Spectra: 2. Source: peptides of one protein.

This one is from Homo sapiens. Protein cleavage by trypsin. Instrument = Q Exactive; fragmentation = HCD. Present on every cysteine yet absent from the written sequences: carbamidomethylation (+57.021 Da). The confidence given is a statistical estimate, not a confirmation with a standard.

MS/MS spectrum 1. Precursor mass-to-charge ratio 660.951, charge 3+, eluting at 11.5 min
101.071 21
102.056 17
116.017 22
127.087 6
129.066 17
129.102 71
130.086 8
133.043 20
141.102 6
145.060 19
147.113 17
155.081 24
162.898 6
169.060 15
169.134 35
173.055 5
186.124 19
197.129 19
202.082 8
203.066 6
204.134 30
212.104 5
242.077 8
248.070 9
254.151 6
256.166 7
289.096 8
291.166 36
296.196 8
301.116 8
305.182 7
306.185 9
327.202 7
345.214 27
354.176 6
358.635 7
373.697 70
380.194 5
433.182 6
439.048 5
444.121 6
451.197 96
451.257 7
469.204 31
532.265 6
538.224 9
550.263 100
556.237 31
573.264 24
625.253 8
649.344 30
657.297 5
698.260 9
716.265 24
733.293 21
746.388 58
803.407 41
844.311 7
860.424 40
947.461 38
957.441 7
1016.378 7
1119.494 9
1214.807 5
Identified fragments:
147.113	y1
204.134	y2
291.166	y3
451.197	y4
550.263	y5
746.388	y7
373.697	y7^2
803.407	y8
860.424	y9
947.461	y10
129.102	y1-H2O
130.086	y1-NH3
186.124	y2-H2O
433.182	y4-H2O
169.060	b2-H2O
354.176	b4-H2O
469.204	b5-H2O
556.237	b6-H2O
716.265	b7-H2O
358.635	b7-H2O^2
1016.378	b10-H2O
102.056	a1
127.087	internal GP-CO
145.060	internal SG
155.081	internal GP
169.134	internal PV-CO
173.055	internal GD
197.129	internal PV
202.082	internal SGG
203.066	internal DS
212.104	internal GGP
248.070	internal SC
254.151	internal GPV
289.096	internal CQ
296.196	internal PVV
301.116	internal QGD
101.071	imm. Q
133.043	imm. C(cam)
Candidates: {"EGGKDSCQGDSGGPVVCSGK": "99%"}

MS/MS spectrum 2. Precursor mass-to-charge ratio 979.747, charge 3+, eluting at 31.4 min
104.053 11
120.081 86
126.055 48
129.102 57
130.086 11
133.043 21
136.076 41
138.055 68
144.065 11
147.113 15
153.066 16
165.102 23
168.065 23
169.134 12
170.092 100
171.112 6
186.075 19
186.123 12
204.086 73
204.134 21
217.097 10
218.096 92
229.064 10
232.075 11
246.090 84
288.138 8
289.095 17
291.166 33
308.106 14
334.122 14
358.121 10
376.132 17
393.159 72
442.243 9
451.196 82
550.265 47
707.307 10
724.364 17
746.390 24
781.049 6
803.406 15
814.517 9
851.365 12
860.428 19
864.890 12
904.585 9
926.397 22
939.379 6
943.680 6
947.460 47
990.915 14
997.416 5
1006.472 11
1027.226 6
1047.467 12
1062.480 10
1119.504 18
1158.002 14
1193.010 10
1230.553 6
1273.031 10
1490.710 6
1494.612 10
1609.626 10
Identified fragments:
147.113	y1
204.134	y2
291.166	y3
451.196	y4
550.265	y5
746.390	y7
803.406	y8
860.428	y9
947.460	y10
1062.480	y11
1119.504	y12
1494.612	y15
926.397	y19^2
990.915	y20^2
1047.467	y21^2
1193.010	y24^2
1273.031	y25^2
246.090	b2
393.159	b3
129.102	y1-H2O
130.086	y1-NH3
186.123	y2-H2O
217.097	y4-H2O^2
1230.553	y13-NH3
229.064	b2-NH3
376.132	b3-NH3
939.379	b8-H2O
218.096	a2
232.075	internal CA
289.095	internal CQ
308.106	internal FC
104.053	imm. M
120.081	imm. F
133.043	imm. C(cam)
136.076	imm. Y
Candidates: {"NMFCAGYLEGGKDSCQGDSGGPVVCSGK": "99%"}

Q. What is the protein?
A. Serine protease 1 (PRSS1, P00760, Bos taurus).

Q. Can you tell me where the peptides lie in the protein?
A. NMFCAGYLEGGKDSCQGDSGGPVVCSGK (182-209), EGGKDSCQGDSGGPVVCSGK (190-209).

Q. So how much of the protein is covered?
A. A total of 28 of 246 residues (11%).